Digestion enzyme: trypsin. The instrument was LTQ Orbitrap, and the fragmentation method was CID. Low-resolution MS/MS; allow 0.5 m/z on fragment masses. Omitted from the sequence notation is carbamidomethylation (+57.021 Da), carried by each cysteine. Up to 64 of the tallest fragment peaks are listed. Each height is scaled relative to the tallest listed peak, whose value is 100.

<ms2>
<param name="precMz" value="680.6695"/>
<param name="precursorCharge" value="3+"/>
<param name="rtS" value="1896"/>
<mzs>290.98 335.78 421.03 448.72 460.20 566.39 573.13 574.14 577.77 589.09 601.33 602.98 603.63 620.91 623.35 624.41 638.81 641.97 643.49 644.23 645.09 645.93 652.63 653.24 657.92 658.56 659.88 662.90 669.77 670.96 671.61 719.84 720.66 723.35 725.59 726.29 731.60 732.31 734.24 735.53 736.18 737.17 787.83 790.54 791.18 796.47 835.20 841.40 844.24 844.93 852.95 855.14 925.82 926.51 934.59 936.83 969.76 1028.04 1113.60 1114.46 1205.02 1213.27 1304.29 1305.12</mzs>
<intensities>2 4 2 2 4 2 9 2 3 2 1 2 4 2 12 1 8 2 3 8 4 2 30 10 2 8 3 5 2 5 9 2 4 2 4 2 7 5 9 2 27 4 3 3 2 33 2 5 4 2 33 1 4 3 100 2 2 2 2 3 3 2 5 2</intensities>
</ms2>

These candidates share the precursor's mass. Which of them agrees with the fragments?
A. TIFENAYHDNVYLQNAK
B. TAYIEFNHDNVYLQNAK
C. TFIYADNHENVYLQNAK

B. Totals of matched b and y ions: 13 for A, 20 for B and 12 for C.

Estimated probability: 99%
Peak labels:
  335.78 b3
  460.20 y4
  573.13 y5
  574.14 y5 isotope
  623.35 y15+++
  644.23 b11-NH3++ or b11-H2O++
  652.63 b11++
  731.60 y12++
  734.24 b12++
  736.18 y6
  737.17 y6 isotope
  796.47 y13++
  852.95 y14++
  934.59 y15++
  1304.29 b11
  1305.12 b11 isotope